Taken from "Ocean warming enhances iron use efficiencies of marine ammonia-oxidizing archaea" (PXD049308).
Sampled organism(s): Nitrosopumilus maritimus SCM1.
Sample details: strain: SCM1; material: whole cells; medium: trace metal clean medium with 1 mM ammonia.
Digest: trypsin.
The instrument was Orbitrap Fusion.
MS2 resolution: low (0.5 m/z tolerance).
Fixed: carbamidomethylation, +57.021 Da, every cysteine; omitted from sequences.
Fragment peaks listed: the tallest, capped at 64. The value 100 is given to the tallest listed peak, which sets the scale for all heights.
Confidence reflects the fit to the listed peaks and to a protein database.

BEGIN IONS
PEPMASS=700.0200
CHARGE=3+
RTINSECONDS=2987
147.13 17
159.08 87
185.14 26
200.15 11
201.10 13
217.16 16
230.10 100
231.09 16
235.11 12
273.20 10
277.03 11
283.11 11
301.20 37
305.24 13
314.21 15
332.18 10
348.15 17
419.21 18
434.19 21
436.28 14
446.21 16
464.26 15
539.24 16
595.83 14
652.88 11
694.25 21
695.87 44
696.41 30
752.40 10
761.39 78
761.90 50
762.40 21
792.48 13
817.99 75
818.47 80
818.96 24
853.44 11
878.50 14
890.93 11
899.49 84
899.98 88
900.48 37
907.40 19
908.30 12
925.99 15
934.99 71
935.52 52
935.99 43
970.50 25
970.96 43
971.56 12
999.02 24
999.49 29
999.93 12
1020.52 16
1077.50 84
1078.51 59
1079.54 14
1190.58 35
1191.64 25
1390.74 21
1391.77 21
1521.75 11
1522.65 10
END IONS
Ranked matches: {"TGAAYLMSLLGLDKDDESAK": 0.99}
Modified residues: none
Elemental formula: C90H148N22O33S
Calculated monoisotopic mass: 2097.0300 Da
Error: +3.9 ppm
Bond coverage: 15 of 19
Taxon: Nitrosopumilus maritimus
Precursor neutral mass: 2097.038 Da
Residues whose order the peaks leave open: S8-L9, K14-D16, S18-A19
Assignments:
  147.13 y1 +K
  305.24 y3 +SA
  434.19 y4 +E
  792.48 y7 +KDD
  907.40 y8 +D
  1020.52 y9 +L
  1077.50 y10 +G
  539.24 y10++
  1190.58 y11 +L
  595.83 y11++
  1390.74 y13 +SL
  695.87 y13++
  1521.75 y14 +M
  761.39 y14++
  817.99 y15++ +L
  899.49 y16++ +Y
  934.99 y17++ +A
  970.96 y18++ +A
  999.49 y19++ +G
  159.08 b2 +TG
  230.10 b3 +A
  301.20 b4 +A
  464.26 b5 +Y
  200.15 y2-H2O
  201.10 y2-NH3
  752.40 y14-H2O++
  925.99 y17-H2O++
  283.11 b4-H2O
  446.21 b5-H2O
  273.20 a4
  694.25 precursor-H2O+++
  908.30 y8 iso1
  1391.77 y13 iso1
  1522.65 y14 iso1